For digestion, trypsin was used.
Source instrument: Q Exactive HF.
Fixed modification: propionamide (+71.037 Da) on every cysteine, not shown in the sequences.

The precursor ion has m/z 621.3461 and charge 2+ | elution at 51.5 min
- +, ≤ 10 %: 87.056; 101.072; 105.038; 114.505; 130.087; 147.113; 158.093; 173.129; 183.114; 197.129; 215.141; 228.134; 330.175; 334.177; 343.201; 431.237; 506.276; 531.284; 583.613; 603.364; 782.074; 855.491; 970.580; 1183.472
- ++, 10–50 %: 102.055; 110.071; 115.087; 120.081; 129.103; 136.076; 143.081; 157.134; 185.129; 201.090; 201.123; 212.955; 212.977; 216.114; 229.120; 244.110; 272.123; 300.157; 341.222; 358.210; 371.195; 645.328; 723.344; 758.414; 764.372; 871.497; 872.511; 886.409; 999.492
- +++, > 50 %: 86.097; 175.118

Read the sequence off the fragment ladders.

The precursor ion (m/z 621.3461, charge 2+) has a neutral mass of 1240.678 Da.

Series: y; read from: C-terminus; start: water plus a proton (19.018):
y1 175.118: +156.100 = R
y 531.284: +356.166 = a gap, not read here
y 645.328: +114.044 = N
y 758.414: +113.086 = L/I
y 871.497: +113.083 = L/I
The gap from the last y ion to the whole peptide (MH+) is 370.19, which corresponds to a gap, not read here

Starting from a proton (1.007), the b series reads from the N-terminus:
b2 143.081: +142.074 = a gap consistent with A + A
b3 272.123: +129.042 = E
b4 371.195: +99.072 = V

Combined: [142.074]EVLLN[356.166]R. These steps give only the mass of each gap. L is written for L/I.

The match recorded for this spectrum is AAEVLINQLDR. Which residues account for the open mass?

142.074 Da is AA, whose residues add up to 142.074.
356.166 Da is QLD, whose residues add up to 356.170.
Whole peptide: calculated 1240.678 Da, measured 1240.678.

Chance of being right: 99%
Ions assigned: L/I immonium = 86.097, N immonium = 87.056, Q immonium = 101.072, E immonium = 102.055, a2 = 115.087, b2 = 143.081, y1-NH3 = 158.093, y1 = 175.118, internal EV-CO = 201.123, internal IN = 228.134, internal EV = 229.120, b3 = 272.123, internal AEV = 300.157, b4 = 371.195, y4 = 531.284, y5 = 645.328, y6 = 758.414, y7 = 871.497